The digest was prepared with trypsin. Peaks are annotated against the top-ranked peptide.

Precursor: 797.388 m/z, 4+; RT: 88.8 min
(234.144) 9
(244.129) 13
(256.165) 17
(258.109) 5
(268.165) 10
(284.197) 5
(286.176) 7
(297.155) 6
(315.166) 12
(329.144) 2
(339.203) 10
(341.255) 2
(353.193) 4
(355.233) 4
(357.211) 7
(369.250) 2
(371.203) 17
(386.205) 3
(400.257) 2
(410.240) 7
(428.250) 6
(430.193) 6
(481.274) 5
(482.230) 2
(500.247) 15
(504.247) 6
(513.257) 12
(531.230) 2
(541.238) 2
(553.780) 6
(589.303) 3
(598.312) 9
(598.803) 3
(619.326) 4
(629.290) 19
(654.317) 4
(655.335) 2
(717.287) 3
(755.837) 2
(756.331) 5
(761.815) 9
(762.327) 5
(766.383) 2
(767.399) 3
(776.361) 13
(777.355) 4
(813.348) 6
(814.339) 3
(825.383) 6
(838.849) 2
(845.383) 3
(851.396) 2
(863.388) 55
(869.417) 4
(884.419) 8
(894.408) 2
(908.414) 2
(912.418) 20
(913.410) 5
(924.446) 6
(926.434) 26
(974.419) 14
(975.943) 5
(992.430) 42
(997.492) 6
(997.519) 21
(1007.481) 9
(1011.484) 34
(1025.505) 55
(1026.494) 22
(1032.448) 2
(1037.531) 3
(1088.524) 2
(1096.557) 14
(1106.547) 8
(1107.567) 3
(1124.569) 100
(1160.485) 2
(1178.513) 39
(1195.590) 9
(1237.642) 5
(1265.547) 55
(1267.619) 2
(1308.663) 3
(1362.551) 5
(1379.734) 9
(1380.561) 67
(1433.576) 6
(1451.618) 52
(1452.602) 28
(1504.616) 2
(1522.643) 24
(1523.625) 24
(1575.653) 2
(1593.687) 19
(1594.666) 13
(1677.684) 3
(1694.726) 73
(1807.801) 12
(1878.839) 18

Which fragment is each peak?
- 234.144: y2
- 371.203: y3
- 500.247: y4
- 629.290: y5
- 776.361: y6
- 863.388: y7
- 992.430: y8
- 1178.513: y9
- 1265.547: y10
- 1380.561: y11
- 1451.618: y12
- 1522.643: y13
- 761.815: y13^2+
- 1593.687: y14
- 1694.726: y15
- 1807.801: y16
- 1878.839: y17
- 654.317: b7
- 869.417: b9
- 926.434: b10
- 1025.505: b11
- 513.257: b11^2+
- 1124.569: b12
- 1237.642: b13
- 619.326: b13^2+
- 1379.734: b15
- 353.193: y3-18
- 482.230: y4-18
- 845.383: y7-18
- 974.419: y8-18
- 1160.485: y9-18
- 1362.551: y11-18
- 1433.576: y12-18
- 1504.616: y13-18
- 1575.653: y14-18
- 1677.684: y15-17
- 838.849: y15-18^2+
- 851.396: b9-18
- 908.414: b10-18
- 1007.481: b11-18
- 504.247: b11-18^2+
- 1106.547: b12-18
- 553.780: b12-18^2+
- 244.129: internal TAA
- 256.165: internal GVV
- 258.109: internal AAD
- 268.165: internal AIT-18
- 284.197: internal VLA
- 286.176: internal AIT
- 315.166: internal TAAA
- 329.144: internal AAAD
- 355.233: internal VLAA
- 357.211: internal AAIT
- 369.250: internal GVVL

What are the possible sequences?
ISGTTGHSQGVVLAAITAAADSWESFEEHSK (0.99)

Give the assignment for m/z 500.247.
Peak at m/z 500.247, assigned y4: the last 4 residues (EHSK), charge 1+.

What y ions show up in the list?
y2, y3, y4, y5, y6, y7, y8, y9, y10, y11, y12, y13, y14, y15, y16 and y17.

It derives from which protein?
Fatty acid synthase subunit beta (SMACR_00840, A0A8S8ZKQ6), residues 279 to 309.